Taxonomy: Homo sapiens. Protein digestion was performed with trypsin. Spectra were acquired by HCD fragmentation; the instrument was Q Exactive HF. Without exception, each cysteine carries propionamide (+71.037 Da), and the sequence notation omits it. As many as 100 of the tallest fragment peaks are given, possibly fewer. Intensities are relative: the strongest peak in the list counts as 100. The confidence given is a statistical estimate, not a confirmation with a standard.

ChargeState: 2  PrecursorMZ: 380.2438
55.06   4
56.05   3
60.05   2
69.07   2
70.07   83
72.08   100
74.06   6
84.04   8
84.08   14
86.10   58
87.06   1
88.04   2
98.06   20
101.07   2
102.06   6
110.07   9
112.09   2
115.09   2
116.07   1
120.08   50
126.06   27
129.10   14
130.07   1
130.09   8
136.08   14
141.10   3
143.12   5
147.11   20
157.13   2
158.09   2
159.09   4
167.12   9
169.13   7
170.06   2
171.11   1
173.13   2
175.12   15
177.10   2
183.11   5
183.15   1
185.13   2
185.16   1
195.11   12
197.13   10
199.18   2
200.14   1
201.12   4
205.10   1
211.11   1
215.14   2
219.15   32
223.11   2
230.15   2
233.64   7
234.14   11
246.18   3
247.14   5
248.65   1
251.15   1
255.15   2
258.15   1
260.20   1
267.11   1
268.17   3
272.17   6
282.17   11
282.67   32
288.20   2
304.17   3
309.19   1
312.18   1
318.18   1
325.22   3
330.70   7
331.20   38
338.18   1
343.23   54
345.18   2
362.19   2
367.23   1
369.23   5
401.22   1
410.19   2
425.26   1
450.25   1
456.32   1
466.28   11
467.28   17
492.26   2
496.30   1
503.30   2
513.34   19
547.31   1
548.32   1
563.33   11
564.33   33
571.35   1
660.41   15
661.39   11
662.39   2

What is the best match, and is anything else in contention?
  VFGIPVK	99%

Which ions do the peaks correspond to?
- imm. P, 70.07
- imm. V, 72.08
- imm. K-NH3, 84.08
- imm. L/I, 86.10
- imm. F, 120.08
- y1-H2O, 129.10
- y1-NH3, 130.09
- int. GI-CO, 143.12
- y1, 147.11
- int. PV-CO, 169.13
- int. GI, 171.11
- int. FG-CO, 177.10
- int. PV, 197.13
- int. FG, 205.10
- a2, 219.15
- y2, 246.18
- b2, 247.14
- int. GIP, 268.17
- b3, 304.17
- int. FGI, 318.18
- y3-H2O, 325.22
- y3, 343.23
- int. GIPV, 367.23
- y4, 456.32
- y5, 513.34
- y6, 660.41